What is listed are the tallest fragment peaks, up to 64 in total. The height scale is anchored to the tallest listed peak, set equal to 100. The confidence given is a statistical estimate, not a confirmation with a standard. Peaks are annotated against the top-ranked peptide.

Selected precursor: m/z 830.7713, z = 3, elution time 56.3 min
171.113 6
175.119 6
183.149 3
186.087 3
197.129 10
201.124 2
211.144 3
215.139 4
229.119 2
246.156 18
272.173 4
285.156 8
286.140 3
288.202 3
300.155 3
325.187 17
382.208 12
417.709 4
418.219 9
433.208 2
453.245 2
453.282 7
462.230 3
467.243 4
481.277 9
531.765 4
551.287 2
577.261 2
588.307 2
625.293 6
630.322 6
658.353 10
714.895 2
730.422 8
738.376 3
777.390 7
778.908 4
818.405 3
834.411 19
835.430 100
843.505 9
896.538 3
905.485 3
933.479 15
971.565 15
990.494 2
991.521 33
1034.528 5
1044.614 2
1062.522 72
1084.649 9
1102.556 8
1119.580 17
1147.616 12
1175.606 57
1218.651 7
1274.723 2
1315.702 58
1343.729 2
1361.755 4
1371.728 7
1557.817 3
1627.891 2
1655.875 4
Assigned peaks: y1 = 175.12 | y2 = 246.16 | y4 = 462.23 | y5 = 625.29 | y6 = 738.38 | y7 = 835.43 | y7²⁺ = 418.22 | y9 = 991.52 | y10 = 1119.58 | y11 = 1218.65 | y12 = 1315.70 | y12²⁺ = 658.35 | y13²⁺ = 714.90 | y14 = 1557.82 | b6 = 630.32 | b7 = 777.39 | b8 = 834.41 | b8²⁺ = 417.71 | b9 = 933.48 | b9²⁺ = 467.24 | b10 = 1062.52 | b10²⁺ = 531.77 | b11 = 1175.61 | b11²⁺ = 588.31 | b13 = 1371.73 | b15²⁺ = 778.91 | b16 = 1655.88 | y7-NH3 = 818.41 | y10-NH3 = 1102.56 | y10-H2O²⁺ = 551.29 | a9 = 905.49 | a10 = 1034.53 | a11 = 1147.62 | a13 = 1343.73 | a16 = 1627.89 | internal IP-CO = 183.15 | internal QG = 186.09 | internal PV = 197.13 | internal VE-CO = 201.12 | internal IP = 211.14 | internal VE = 229.12 | internal VQG = 285.16 | internal GVE = 286.14 | internal PVQ = 325.19 | internal PVQG = 382.21 | internal FGVE = 433.21 | internal PVQGV = 481.28
Call: SRAESVFGVEIPVQGVPLYTDAR
Reliability: confident
Chemical formula: C111H176N30O35 | Calculated mass: 2489.2914 Da | Protein: M20/M25/M40 family metallo-hydrolase (H16_A3588, Q0K5S5) | Protein's organism: Cupriavidus necator

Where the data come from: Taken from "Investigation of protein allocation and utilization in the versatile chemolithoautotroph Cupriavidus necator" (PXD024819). Biological source: Cupriavidus necator H16. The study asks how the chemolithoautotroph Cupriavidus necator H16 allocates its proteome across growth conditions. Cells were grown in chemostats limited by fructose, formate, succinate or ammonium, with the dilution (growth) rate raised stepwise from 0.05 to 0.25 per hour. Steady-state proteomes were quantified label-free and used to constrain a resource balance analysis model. Conditions of this sample: strain: H16 (DSM 428); genome: GCA_000009285.2; material: whole cells; setting: chemostat steady state; medium: minimal medium, ammonium limitation (fructose carbon source); dilution rate: 0.25 per hour. Peptides were produced with trypsin as the protease. The measurements used Q Exactive HF as the mass spectrometer and HCD for fragmentation.